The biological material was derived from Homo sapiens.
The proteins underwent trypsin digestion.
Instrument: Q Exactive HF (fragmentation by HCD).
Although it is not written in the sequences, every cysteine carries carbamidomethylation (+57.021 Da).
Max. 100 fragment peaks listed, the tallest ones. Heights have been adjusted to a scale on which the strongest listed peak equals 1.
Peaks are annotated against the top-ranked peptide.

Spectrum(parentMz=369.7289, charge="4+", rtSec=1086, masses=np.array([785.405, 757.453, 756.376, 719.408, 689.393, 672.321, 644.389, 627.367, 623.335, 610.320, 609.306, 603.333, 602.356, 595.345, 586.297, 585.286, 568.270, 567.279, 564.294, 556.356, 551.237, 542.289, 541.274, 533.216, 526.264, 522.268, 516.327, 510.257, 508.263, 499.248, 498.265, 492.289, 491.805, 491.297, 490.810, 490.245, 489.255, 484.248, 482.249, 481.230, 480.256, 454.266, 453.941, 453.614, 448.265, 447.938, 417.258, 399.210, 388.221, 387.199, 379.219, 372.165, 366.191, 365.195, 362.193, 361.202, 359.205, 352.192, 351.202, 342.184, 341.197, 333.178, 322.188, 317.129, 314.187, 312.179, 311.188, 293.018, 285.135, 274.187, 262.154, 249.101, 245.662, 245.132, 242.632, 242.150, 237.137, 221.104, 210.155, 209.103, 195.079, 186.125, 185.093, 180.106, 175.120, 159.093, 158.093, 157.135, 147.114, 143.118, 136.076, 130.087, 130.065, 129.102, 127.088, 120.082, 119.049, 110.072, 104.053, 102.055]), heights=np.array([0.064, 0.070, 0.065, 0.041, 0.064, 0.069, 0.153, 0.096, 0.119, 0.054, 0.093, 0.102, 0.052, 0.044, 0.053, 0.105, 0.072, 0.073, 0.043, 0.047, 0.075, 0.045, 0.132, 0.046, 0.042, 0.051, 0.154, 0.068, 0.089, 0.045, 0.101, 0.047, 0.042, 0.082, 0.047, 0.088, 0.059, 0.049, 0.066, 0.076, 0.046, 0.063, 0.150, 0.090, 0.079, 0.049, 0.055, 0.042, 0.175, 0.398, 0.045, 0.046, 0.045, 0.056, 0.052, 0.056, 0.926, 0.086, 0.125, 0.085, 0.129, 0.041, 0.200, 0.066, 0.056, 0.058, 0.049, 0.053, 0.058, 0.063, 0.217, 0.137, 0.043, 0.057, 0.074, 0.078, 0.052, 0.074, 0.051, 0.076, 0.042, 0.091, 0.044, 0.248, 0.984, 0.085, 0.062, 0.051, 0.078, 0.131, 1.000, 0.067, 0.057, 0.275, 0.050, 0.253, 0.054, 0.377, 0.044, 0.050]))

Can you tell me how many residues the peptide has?
A total of 12 residues.

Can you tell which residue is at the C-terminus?
It is arginine (R).

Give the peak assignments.
y1 +R at 175.120, y2 +V at 274.187, y4 +KN at 516.327, y5 +Q at 644.389, y6 +L at 757.453, y9^2 +IQL at 556.356, b3 +VQH at 365.195, b6 +IQL at 719.408, y1-NH3 at 158.093, y5-NH3 at 627.367, y5-NH3^2 at 314.187, y8-NH3^2 at 491.297, b6-H2O^2 at 351.202, imm(H) at 110.072

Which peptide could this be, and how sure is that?
VQHIQLLQKNVR, probability 99%
Likely also present: NVHFSYPSR (3+), giving y2 at 262.154, y3 at 359.205, y4 at 522.268, y5 at 609.306, y6 at 756.376